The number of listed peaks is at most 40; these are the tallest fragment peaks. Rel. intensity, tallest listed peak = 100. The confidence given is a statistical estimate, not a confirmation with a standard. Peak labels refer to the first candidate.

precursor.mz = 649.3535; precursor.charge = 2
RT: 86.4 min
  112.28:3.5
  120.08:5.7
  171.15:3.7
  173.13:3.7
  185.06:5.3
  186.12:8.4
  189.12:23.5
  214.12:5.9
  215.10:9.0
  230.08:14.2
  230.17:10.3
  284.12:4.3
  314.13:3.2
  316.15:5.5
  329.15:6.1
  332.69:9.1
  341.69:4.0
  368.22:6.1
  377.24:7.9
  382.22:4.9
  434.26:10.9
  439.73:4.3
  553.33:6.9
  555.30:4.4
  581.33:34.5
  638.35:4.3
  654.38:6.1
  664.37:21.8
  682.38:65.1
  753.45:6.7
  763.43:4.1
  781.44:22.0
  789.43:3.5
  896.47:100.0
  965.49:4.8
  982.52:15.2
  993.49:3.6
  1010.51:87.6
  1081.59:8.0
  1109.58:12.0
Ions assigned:
189.12: y2
377.24: b1
434.26: b2
581.33: b3
682.38: b4
781.44: b5
896.47: b6
1010.51: b7
1109.58: b8
664.37: b4-H2O
763.43: b5-H2O
993.49: b7-NH3
553.33: a3
654.38: a4
753.45: a5
982.52: a7
1081.59: a8
186.12: internal NV-CO
214.12: internal NV
215.10: internal VD
230.08: internal DN
316.15: internal TVD
329.15: internal VDN
120.08: immonium F
230.17: whole tag
Sequences that fit:
1) (tmt)-FGFTVDNVVA | 99%
Modified residues: a TMT 6/10/11-plex tag on the N-terminus | Error: +0.6 ppm | Matched intensity: 88% | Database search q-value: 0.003 | Protein: Transketolase (Synpcc7942_0538, Q31QU9) | Observed mass: 1296.692 Da

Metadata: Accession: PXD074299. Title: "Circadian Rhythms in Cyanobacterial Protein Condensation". Sample source (organism): Synechococcus elongatus PCC 7942 = FACHB-805. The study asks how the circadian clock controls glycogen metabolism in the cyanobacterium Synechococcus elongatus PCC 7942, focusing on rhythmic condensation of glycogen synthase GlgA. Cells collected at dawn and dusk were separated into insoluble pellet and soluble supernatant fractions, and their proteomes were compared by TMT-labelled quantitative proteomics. Sample details: strain: PCC 7942; time: dawn; extract: soluble supernatant fraction. The proteins were cleaved with trypsin. Spectra were acquired by HCD fragmentation; the instrument was Orbitrap Fusion Lumos.